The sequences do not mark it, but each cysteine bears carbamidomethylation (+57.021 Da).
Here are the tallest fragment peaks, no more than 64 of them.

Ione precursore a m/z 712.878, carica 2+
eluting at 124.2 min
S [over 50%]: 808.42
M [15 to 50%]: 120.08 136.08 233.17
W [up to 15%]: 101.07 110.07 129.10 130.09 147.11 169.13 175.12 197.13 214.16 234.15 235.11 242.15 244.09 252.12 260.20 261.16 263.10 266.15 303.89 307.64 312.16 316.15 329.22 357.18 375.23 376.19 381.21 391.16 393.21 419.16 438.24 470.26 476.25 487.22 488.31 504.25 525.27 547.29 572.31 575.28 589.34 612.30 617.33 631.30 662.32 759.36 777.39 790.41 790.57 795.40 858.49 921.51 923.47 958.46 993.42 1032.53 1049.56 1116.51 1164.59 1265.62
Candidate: LFDQIPVSSGFSK, 99%
PTMs: none; Share of listed intensity explained: 79%; Bonds covered: 10 of 12; Measured neutral mass: 1423.741 Da; Order not shown by the fragments: L1-F2, P6-V7
Fragment annotation: imm(Q) (101.07), imm(F) (120.08), y_1-H2O (129.10), y_1-NH3 (130.09), y_1 (147.11), internal-PV-CO (169.13), internal-PV (197.13), internal-QI-CO (214.16), a_2 (233.17), y_2 (234.15), internal-FS (235.11), internal-QI (242.15), internal-DQ (244.09), b_2 (261.16), internal-FD (263.10), internal-DQI (357.18), b_3 (376.19), y_3 (381.21), internal-FDQ (391.16), y_4 (438.24), a_4 (476.25), b_4-NH3 (487.22), b_4 (504.25), y_5 (525.27), internal-PVSSGF (575.28), a_5 (589.34), y_6 (612.30), b_5 (617.33), y_8-H2O (790.41), y_8 (808.42), y_9 (921.51), y_10-NH3 (1032.53), y_10 (1049.56), y_11 (1164.59)

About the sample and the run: The sample comes from Homo sapiens. Sample details: material: stimulated saliva; extract: LysC and trypsin digest; method: nano-LC C18 reversed phase, Q Exactive HF, top12 DDA HCD. Frag. method: HCD.